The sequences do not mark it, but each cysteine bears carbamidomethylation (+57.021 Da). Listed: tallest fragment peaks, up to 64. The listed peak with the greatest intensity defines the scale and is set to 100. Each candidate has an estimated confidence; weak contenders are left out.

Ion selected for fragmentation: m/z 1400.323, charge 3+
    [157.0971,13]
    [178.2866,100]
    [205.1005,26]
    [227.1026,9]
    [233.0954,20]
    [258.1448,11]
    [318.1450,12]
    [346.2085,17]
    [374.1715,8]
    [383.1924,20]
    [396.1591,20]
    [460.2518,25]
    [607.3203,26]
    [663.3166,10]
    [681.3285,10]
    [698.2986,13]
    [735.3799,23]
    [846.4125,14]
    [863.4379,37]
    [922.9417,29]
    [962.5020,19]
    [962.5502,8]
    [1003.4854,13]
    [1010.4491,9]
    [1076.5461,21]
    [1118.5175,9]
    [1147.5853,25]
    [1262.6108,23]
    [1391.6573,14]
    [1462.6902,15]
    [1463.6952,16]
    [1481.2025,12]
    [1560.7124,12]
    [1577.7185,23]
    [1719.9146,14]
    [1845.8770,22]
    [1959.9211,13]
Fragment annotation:
346.2085,y3 +AQK
460.2518,y4 +N
607.3203,y5 +F
735.3799,y6 +Q
863.4379,y7 +Q
962.5020,y8 +V
1076.5461,y9 +N
1147.5853,y10 +A
1262.6108,y11 +D
1391.6573,y12 +E
1462.6902,y13 +A
1577.7185,y14 +D
922.9417,y17^2 +PGI
1481.2025,y27^2
233.0954,b2 +TM
396.1591,b3 +Y
681.3285,b6 +ATL
1010.4491,b9 +EEA
258.1448,y2-NH3
846.4125,y7-NH3
663.3166,b6-H2O
205.1005,a2
383.1924,internal PGID
1463.6952,y13+i
Interpretation: TMYATLEEAIDAAREEFLADNPGIDAEDANVQQFNAQK (90%)
Elemental formula: C180H276N48O66S
Calculated monoisotopic mass: 4197.9437 Da
Cleavages seen: 18 of 37
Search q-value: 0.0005
Source protein: Acidic protein MsyB (msyB, P25738)
Protein positions: 2-39
Taxon: Escherichia coli

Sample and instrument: Sample origin: Escherichia coli. The enzyme used for digestion was trypsin. Acquisition was done on Orbitrap Fusion Lumos.